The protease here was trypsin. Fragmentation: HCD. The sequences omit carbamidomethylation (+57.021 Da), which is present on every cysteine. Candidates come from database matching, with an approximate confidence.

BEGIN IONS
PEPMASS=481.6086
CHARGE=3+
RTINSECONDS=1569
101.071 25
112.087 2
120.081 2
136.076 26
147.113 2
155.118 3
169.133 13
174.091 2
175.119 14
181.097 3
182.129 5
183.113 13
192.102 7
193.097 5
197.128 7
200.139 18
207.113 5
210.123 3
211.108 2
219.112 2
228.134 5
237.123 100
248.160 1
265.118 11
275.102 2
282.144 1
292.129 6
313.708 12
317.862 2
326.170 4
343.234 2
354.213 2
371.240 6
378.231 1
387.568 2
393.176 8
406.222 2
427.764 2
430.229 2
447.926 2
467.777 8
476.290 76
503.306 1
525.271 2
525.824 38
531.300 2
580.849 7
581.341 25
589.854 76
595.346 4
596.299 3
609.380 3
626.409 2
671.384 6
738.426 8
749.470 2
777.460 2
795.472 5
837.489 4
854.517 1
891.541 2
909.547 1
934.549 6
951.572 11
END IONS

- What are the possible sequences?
  TYQVPVEVRPVR
Confidence in the match: high, 99%
Competing matches: none

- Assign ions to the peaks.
  y1+ +R = 175.119 | y3+ +PV = 371.240 | y5+ +VR = 626.409 | y5++ = 313.708 | y6++ +E = 378.231 | y7+ +V = 854.517 | y7++ = 427.764 | y8+ +P = 951.572 | y8++ = 476.290 | y9++ +V = 525.824 | y10++ +Q = 589.854 | y11++ +Y = 671.384 | y11+++ = 447.926 | b2+ +TY = 265.118 | b3+ +Q = 393.176 | y3-NH3+ = 354.213 | y5-NH3+ = 609.380 | y6-NH3+ = 738.426 | y7-NH3+ = 837.489 | y8-NH3+ = 934.549 | y8-NH3++ = 467.777 | y10-H2O++ = 580.849 | y10-NH3++ = 581.341 | a2+ = 237.123 | internal-VP-CO = 169.133 | internal-VP = 197.128 | internal-QV-CO = 200.139 | internal-QV = 228.134 | internal-YQ = 292.129 | internal-PVE = 326.170 | immonium Q = 101.071 | immonium R-NH3 = 112.087 | immonium Y = 136.076